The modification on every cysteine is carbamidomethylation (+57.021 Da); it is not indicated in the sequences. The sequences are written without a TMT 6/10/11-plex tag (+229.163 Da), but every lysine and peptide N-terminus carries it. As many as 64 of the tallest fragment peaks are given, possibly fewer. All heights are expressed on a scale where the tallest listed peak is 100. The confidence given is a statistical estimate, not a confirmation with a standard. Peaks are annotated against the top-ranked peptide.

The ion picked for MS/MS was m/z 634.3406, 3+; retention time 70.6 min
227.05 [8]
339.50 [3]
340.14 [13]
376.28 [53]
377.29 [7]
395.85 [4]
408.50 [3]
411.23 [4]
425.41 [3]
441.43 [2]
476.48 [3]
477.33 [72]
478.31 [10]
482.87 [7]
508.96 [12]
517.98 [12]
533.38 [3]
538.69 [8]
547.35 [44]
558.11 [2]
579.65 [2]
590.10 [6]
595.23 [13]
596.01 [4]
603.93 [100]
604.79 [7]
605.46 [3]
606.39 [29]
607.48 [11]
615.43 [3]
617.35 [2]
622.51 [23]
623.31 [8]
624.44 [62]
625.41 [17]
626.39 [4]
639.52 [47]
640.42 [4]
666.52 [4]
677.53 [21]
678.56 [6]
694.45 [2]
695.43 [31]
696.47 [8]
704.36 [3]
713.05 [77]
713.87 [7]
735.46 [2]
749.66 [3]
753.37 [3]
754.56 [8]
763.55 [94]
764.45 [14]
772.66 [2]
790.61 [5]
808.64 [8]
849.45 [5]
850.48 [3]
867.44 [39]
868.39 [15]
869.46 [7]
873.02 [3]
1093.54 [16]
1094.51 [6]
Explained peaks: 376.28 (y1+); 377.29 (y1+ 13C); 477.33 (y2+); 478.31 (y2+ 13C); 482.87 (b7++); 508.96 (y7-H2O++); 517.98 (y7++); 547.35 (b8++); 595.23 (b3+); 603.93 (b9++); 606.39 (y3-H2O+); 607.48 (y3-H2O+ 13C); 624.44 (y3+); 625.41 (y3+ 13C); 639.52 (b10++); 677.53 (y4-H2O+); 678.56 (y4-H2O+ 13C); 695.43 (y4+); 696.47 (y4+ 13C); 713.05 (b11++); 753.37 (b5+); 763.55 (b12++); 790.61 (y5-H2O+); 808.64 (y5+); 867.44 (b6+); 868.39 (b6+ 13C); 1093.54 (b8+); 1094.51 (b8+ 13C)
Peptide call: YSDASNPEIAFTK
Assignment confidence: 0.99
Modified residues: only the fixed ones; Formula: C80[13C]8H135N17[15N]2O27; Backbone bonds with an ion: 9 of 12; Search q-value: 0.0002

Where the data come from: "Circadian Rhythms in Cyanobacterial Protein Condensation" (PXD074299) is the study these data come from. Origin (species): Synechococcus elongatus PCC 7942 = FACHB-805. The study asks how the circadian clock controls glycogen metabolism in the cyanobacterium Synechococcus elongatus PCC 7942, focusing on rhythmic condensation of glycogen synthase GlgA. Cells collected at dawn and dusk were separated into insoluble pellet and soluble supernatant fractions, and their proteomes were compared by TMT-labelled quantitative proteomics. Sample details: strain: PCC 7942; time: dawn; extract: soluble supernatant fraction. Cleavage enzyme: trypsin. The spectra come from Orbitrap Fusion Lumos, and fragmentation was by CID. Fragments were measured at unit resolution, so match them within 0.5 m/z.